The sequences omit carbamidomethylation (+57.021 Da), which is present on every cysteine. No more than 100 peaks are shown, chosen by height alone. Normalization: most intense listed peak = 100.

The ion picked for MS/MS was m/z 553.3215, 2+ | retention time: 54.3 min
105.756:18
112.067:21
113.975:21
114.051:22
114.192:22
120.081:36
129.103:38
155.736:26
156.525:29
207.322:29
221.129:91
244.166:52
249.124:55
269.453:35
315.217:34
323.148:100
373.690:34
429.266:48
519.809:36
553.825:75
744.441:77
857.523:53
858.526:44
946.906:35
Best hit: TFLDLVNKR
Match confidence: 90%
Modified residues: none
Molecular formula: C50H84N14O14
Error: -0.6 ppm
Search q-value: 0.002
Protein's organism: Plasmodium berghei
Order not shown by the fragments: T1-F2, D4-R9
Fragment annotation: imm. F = 120.08 | a2 = 221.13 | b2 = 249.12 | y7^2 = 429.27 | y6 = 744.44 | y7 = 857.52 | y7+i = 858.53

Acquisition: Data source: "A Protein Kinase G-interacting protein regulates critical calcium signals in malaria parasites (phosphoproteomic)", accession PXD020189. The biological source of the sample is Plasmodium berghei ANKA. The sample: strain: ANKA. The protein sample was treated with trypsin for digestion. Instrument: Orbitrap Fusion Lumos.